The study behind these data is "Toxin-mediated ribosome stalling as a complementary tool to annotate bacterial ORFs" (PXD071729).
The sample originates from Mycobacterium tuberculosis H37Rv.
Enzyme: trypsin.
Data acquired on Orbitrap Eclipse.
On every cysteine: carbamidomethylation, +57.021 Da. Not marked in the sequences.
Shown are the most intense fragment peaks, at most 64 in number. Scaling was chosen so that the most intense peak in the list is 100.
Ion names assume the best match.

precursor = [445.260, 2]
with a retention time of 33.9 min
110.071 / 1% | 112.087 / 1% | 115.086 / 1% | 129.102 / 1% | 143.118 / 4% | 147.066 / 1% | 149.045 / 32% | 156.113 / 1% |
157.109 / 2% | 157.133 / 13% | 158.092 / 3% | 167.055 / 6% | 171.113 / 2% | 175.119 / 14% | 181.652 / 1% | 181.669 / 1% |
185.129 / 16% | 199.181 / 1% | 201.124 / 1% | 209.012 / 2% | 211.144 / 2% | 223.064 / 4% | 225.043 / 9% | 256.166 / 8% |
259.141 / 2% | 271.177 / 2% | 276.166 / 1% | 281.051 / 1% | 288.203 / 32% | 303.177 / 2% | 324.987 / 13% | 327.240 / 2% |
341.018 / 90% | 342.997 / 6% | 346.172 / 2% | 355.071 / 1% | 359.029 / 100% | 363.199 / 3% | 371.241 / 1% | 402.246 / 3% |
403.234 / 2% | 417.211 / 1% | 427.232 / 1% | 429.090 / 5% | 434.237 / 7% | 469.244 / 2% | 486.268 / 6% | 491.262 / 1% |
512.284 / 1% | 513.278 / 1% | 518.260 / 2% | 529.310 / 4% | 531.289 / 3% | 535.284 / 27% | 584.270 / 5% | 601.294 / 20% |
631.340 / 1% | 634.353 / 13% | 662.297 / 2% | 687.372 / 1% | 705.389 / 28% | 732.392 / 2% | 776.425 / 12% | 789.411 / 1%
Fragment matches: 705.389 = y7 | 535.284 = y5 | 185.129 = b2 | 175.119 = y1 | 157.133 = a2 | 634.353 = y6 | 776.425 = y8 | 256.166 = b3 | 434.237 = y4 | 158.092 = y1-NH3 | 363.199 = y3 | 259.141 = y2-NH3 | 518.260 = y5-NH3 | 157.109 = y1-H2O | 346.172 = y3-NH3 | 687.372 = y7-H2O | 276.166 = y2 | 112.087 = imm. R-NH3 | 417.211 = y4-NH3
Sequences that fit:
1. LAAVTASTR	very high
PTMs: none
Cleavages seen: 8 of 8
From protein: Putative diacyglycerol O-acyltransferase Rv3480c (Rv3480c, P9WKA7)
Species: Mycobacterium tuberculosis
Residues whose order the peaks leave open: none